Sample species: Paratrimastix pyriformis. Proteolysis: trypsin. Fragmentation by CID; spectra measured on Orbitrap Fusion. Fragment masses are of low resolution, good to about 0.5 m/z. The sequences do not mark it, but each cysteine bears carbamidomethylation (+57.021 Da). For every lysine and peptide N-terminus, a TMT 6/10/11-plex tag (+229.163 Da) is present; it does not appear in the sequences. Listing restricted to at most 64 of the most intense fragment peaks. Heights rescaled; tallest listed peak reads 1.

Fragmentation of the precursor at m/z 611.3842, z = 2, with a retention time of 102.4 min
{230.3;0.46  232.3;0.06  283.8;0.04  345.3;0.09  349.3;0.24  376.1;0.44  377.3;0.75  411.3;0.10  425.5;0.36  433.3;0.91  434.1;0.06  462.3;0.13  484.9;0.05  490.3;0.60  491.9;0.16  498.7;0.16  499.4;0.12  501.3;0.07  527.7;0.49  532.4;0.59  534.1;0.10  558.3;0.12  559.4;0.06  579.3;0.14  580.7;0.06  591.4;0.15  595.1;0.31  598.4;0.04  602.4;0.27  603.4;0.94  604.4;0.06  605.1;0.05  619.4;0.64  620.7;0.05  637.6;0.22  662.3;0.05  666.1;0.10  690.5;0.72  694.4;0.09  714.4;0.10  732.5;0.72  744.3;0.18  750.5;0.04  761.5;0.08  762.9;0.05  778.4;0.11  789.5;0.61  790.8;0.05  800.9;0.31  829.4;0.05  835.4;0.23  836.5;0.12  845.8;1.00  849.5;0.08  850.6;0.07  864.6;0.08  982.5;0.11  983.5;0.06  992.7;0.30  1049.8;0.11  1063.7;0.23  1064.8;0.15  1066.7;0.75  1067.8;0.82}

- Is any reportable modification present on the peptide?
  No.

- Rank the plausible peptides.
  #1 FLEAVGK: 99%

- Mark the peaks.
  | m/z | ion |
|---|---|
| 603.4 | y4 |
| 433.3 | y2 |
| 377.3 | b1 |
| 690.5 | b4 |
| 732.5 | y5 |
| 619.4 | b3 |
| 789.5 | b5 |
| 490.3 | b2 |
| 532.4 | y3 |
| 602.4 | p-H2O²⁺ |
| 349.3 | a1 |
| 591.4 | a3 |
| 462.3 | a2 |
| 714.4 | y5-H2O |
| 761.5 | a5 |
| 434.1 | y2 iso1 |
| 604.4 | y4 iso1 |

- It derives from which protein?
  Narbonolide/10-deoxymethynolide synthase PikA1 (PAPYR_8948, A0ABQ8U9J5), residues 1867 to 1873.

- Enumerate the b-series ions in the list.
  b1, b2, b3, b4 and b5.

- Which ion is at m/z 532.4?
  For m/z 532.4, the assignment is y3: the last 3 residues (VGK), charge 1+.